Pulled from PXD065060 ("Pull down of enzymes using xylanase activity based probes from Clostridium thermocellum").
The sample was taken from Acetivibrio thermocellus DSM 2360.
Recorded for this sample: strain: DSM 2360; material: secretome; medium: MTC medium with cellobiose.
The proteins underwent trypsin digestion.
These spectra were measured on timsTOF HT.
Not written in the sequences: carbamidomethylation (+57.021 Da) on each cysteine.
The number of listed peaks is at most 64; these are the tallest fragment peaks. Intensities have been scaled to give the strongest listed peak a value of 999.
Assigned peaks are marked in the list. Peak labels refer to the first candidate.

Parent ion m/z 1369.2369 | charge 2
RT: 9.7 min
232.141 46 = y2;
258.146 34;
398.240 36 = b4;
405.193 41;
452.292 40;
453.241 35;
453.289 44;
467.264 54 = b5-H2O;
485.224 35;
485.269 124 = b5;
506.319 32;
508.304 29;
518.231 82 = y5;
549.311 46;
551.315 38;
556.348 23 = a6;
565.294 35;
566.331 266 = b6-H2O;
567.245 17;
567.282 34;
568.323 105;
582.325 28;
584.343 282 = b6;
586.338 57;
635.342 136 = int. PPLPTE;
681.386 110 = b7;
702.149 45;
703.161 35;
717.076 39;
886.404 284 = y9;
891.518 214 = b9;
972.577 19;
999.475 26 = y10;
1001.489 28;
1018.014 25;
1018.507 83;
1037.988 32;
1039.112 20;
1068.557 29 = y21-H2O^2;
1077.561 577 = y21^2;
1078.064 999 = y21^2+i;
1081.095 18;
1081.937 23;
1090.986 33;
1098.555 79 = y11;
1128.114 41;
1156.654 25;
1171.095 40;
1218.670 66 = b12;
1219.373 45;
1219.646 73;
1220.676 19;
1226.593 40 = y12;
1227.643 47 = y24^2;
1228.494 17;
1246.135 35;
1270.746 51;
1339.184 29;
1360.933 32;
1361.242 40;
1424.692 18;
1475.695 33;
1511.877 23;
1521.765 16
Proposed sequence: AIVNSVPPLPTEPPVQVIPGDVNGDGR - 0.99
Mods: none | Theoretical neutral mass: 2736.4446 Da | Precursor error: +5.3 ppm | Matched intensity: 69% | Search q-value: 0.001 | Protein: Beta-xylanase (Cthe_1838, A3DGI0) | Location: 540-566 | Neutral mass: 2736.459 Da | Residues whose order the peaks leave open: A1-V3, P8-L9, P10-E12, P13-V15, P19-V22, N23-D25, G26-R27